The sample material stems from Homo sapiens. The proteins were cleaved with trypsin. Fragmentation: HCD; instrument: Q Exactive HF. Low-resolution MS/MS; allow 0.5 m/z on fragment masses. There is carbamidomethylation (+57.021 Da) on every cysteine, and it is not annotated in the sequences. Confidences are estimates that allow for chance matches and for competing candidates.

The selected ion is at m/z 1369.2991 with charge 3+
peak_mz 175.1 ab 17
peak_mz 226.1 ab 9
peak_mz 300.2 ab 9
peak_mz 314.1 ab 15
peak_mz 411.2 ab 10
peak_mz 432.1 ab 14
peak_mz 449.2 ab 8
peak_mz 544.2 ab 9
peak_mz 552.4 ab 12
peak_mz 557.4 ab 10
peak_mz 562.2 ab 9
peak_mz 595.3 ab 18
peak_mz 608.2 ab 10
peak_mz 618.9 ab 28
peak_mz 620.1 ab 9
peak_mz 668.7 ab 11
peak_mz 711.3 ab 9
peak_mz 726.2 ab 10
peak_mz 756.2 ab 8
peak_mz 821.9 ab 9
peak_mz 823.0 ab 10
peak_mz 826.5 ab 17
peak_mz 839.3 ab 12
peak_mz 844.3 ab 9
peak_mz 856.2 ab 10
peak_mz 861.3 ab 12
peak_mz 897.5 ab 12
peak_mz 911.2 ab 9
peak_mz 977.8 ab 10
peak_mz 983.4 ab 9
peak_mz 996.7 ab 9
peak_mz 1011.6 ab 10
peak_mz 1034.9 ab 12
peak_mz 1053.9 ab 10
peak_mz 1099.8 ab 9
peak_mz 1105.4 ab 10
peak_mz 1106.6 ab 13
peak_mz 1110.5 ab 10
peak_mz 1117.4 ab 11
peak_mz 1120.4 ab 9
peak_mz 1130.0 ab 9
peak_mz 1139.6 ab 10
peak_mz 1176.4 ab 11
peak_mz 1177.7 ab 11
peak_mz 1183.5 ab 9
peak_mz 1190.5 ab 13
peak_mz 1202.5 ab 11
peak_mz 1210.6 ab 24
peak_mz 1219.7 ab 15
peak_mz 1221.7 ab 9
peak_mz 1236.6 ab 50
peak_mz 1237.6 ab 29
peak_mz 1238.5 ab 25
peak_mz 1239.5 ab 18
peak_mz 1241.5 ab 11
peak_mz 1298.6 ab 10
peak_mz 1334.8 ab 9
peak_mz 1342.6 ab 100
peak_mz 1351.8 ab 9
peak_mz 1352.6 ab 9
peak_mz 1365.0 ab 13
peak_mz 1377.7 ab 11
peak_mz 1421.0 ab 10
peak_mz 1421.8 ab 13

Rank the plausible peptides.
RGSMYMQQQQPLLSTQDFNMAADIDPQNADVYHHR
Confidence: probable

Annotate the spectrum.
1236.6 = y10, 1237.6 = y10 isotope, 618.9 = y10^2+, 1210.6 = a10, 595.3 = b5, 826.5 = y6, 175.1 = y1, 897.5 = y7, 1110.5 = b9, 726.2 = b6, 1139.6 = y9, 711.3 = y5, 449.2 = y3

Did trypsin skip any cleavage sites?
After R1; 1 in total.

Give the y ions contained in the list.
y1, y3, y5, y6, y7, y9 and y10.